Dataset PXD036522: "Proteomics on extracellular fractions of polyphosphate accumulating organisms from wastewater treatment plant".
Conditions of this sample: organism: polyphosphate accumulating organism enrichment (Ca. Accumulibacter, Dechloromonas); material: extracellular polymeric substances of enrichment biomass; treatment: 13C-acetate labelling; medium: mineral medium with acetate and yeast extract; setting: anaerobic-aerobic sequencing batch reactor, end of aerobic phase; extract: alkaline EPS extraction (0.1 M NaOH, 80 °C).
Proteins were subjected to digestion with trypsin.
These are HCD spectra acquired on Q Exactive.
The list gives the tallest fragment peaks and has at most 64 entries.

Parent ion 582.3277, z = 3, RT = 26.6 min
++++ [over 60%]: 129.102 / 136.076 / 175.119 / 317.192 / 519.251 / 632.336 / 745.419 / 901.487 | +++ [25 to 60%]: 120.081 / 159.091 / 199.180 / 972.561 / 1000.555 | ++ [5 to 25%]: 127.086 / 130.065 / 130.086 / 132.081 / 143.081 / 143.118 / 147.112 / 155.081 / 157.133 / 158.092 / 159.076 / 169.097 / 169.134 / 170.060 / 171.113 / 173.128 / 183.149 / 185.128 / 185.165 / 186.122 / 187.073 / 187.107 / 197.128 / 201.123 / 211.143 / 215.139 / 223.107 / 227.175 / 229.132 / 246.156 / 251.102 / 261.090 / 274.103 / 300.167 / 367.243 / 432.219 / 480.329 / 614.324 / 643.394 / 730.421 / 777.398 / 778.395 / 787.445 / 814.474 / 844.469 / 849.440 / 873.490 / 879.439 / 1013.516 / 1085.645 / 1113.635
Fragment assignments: y1 175.119, y2 246.156, y3 317.192, y4 432.219, y5 519.251, y6 632.336, y7 745.419, b3 367.243, b4 480.329, b5 643.394, b6 730.421, b7 787.445, b8 844.469, b9 901.487, b10 1000.555, b11 1113.635, y1-NH3 158.092, y2-NH3 229.132, y3-NH3 300.167, y6-H2O 614.324, a9 873.490, a10 972.561, a11 1085.645, int. AA 143.081, int. LS-CO 173.128, int. PI-CO 183.149, int. II-CO 199.180, int. LS 201.123, int. PI 211.143, int. YS-CO 223.107, int. II 227.175, int. YS 251.102, int. SDA 274.103, immonium Y 136.076
Leading candidate: RPIIYSGGGVILSDAAR (confidence 99%)
Modified residues: none
Molecular formula: C77H129N23O23
Monoisotopic mass: 1743.9632 Da
Precursor mass error: -1.1 ppm
Matched intensity: 71%
Backbone bonds with an ion: 14 of 16
Neutral mass: 1743.961 Da
Stretches of unproven order: R1-I3